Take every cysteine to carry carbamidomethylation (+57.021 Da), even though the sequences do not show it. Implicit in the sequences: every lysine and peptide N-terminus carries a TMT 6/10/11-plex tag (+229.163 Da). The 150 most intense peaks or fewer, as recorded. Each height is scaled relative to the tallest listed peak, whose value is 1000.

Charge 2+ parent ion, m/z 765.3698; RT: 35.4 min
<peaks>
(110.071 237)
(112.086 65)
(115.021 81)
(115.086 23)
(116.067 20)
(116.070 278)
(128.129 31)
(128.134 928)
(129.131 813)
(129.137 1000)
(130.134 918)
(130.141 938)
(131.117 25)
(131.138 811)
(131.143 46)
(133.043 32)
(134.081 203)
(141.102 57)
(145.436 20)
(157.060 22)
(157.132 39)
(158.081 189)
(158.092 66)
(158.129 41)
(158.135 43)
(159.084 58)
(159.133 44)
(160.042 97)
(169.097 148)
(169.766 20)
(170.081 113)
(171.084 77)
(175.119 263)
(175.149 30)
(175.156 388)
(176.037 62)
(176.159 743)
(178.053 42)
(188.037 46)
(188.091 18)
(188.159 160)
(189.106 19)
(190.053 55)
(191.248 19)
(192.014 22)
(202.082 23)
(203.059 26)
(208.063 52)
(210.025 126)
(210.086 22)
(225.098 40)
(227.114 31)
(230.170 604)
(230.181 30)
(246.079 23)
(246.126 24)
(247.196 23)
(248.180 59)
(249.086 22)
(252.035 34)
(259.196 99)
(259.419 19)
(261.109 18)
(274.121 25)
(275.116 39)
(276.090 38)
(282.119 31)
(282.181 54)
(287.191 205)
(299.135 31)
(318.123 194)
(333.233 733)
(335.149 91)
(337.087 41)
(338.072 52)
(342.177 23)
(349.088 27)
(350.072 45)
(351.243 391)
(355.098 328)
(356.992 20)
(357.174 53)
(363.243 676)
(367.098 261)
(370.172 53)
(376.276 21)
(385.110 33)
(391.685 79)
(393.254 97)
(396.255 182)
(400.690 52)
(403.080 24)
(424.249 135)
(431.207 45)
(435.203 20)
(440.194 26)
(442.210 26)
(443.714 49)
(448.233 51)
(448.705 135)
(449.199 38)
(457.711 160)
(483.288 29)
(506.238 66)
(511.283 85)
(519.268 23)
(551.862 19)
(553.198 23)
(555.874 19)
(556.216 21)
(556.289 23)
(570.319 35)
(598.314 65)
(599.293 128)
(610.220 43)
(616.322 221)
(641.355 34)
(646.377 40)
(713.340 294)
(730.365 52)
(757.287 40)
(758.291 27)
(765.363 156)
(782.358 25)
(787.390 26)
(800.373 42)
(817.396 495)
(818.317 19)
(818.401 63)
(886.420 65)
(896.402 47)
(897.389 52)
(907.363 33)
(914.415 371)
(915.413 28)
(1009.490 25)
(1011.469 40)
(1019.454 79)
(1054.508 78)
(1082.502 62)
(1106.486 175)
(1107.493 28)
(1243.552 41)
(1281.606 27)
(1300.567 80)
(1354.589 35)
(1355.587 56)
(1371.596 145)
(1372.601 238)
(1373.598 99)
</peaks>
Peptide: GHSSDSNPAICR
Match probability: 0.99
Not ruled out: n/a
Elemental formula: C58[13C]4H101N20[15N]O22S | Theoretical neutral mass: 1528.7255 Da | Bond coverage: 11 of 11 | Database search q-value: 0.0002 | Protein's organism: Homo sapiens | Precursor neutral mass: 1528.725 Da | Residues whose order the peaks leave open: none
Matched peaks:
110.071,imm. H
112.086,imm. R-NH3
128.129,reporter
128.134,reporter
129.131,reporter
129.137,reporter
130.134,reporter
130.141,reporter
131.138,reporter
131.143,reporter
133.043,imm. C(cam)
158.092,y1-NH3
175.119,y1
230.170,intact tag
259.196,a1
282.181,internal PAI
287.191,b1
299.135,internal SNP
318.123,y2-NH3
335.149,y2
357.174,y6-NH3++
370.172,internal SNPA
391.685,b6-H2O++
396.255,a2
400.690,b6++
424.249,b2
431.207,y3-NH3
442.210,internal PAIC
448.233,y3
448.705,b7-H2O++
449.199,b7-NH3++
457.711,b7++
483.288,a3
506.238,b8++
511.283,b3
519.268,y4
570.319,a4
598.314,b4
599.293,y5-NH3
616.322,y5
713.340,b5
730.365,y6
765.363,p++
782.358,b6-H2O
800.373,b6
817.396,y7
818.401,y7 isotope
886.420,a7
896.402,b7-H2O
897.389,b7-NH3
914.415,b7
915.413,b7 isotope
1011.469,b8
1019.454,y9
1054.508,a9
1082.502,b9
1106.486,y10
1107.493,y10 isotope
1243.552,y11

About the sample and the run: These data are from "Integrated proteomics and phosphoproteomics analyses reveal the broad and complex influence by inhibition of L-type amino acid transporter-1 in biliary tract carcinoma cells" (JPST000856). Organism: Homo sapiens. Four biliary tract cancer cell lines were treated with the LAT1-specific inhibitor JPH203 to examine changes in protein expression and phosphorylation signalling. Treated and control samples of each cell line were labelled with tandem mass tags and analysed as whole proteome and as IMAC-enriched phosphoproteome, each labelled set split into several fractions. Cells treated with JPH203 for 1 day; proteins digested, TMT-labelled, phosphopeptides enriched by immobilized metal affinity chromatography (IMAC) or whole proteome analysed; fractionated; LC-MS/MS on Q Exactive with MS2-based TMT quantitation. Recorded for this sample: strain: KKU-213; material: biliary tract cancer cells; extract: whole proteome. The protease here was trypsin. Instrument = Q Exactive.